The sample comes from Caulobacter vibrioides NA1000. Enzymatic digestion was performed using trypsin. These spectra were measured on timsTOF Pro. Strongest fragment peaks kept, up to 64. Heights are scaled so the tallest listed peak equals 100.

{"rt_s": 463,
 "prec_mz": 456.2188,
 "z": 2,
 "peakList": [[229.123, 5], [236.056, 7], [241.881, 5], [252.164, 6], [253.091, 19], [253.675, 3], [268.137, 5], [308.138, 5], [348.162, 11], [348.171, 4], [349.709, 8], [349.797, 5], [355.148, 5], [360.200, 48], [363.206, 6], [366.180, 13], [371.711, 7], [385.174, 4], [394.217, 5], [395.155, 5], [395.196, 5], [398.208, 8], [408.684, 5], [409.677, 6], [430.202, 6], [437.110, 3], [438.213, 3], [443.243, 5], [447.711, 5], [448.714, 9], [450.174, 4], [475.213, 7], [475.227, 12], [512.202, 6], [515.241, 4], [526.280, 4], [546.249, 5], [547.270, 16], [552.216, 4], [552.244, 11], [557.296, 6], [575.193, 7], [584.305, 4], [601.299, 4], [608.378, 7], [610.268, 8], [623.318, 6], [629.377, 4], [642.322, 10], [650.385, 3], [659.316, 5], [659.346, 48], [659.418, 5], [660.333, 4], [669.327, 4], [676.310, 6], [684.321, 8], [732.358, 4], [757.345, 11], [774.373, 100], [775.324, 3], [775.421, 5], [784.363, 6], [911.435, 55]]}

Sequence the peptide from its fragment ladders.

Precursor m/z 456.2188, charge 2+, neutral mass 910.423 Da.

The y series goes from the C-terminus, and its starting value is water plus a proton (19.018):
y 360.200: +341.182 = a stretch that the mass alone does not identify
y 475.227: +115.027 = D
y 659.346: +184.119 = a gap that may be A + L/I (this step gives no order)
y 774.373: +115.027 = D
What is left from the last y ion to MH+: 137.06 = H

b ions: N-terminus first, starting mass one proton (1.007):
b2 253.091: +252.084 = a gap that may be D + H (this step gives no order)
b3 366.180: +113.089 = L/I
b 552.244: +186.064 = a gap that may be W, or A + D, or E + G (this step gives no order)
Final b -> MH+ less water: 341.18 = a stretch that the mass alone does not identify

The complement of y 475.227 lies 71.03 from b 366.180: A

These singly charged ions give only part of the sequence: HDLAD<341.182>. Leu and Ile weigh the same, so both are written L.

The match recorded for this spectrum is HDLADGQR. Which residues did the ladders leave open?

341.182: GQR, 341.181 by calculation
The whole peptide comes to 910.426 Da, against 910.423 measured.

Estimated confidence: 99%
Annotated peaks: 253.09 = b_2, 348.17 = b_3-H2O, 360.20 = y_3, 366.18 = b_3, 447.71 = p-NH3(2+), 475.23 = y_4, 552.24 = b_5, 642.32 = y_6-NH3, 659.35 = y_6, 757.35 = y_7-NH3, 774.37 = y_7, 911.44 = p